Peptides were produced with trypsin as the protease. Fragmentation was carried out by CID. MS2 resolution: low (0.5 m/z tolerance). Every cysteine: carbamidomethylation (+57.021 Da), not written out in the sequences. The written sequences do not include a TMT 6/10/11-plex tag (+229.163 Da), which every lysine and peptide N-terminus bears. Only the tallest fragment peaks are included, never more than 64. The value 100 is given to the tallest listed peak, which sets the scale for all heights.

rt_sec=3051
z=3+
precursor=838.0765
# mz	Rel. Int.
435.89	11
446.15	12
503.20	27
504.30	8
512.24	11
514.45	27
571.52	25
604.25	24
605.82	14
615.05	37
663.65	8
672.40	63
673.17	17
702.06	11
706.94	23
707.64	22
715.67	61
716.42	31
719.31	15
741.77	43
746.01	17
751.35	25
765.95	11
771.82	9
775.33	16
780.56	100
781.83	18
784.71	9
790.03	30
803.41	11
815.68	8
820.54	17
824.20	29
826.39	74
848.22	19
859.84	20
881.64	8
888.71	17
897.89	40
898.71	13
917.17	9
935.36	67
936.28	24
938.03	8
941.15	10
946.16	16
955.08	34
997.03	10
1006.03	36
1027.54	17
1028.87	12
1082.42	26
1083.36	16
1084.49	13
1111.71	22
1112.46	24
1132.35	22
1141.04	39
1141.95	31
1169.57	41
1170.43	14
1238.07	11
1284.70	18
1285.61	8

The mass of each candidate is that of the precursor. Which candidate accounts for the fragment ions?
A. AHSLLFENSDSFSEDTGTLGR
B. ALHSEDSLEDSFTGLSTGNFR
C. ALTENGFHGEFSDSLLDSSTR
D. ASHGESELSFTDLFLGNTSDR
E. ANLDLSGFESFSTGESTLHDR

It is A, AHSLLFENSDSFSEDTGTLGR.

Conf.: confident
Peak assignments:
y4+ 446.15
y5+ 503.20
y5+ M+1 504.30
b7++ 514.45
b8++ 571.52
y6+ 604.25
b9++ 615.05
b10++ 672.40
b11-H2O++ 706.94
b11++ 715.67
y7+ 719.31
b5+ 751.35
y8+ 848.22
y16++ 881.64
b14++ 897.89
y9+ 935.36
y9+ M+1 936.28
y17++ 938.03
b15++ 955.08
b7+ 1027.54
y10+ 1082.42
y10+ M+1 1083.36
b19++ 1141.04
b20++ or y11+ 1169.57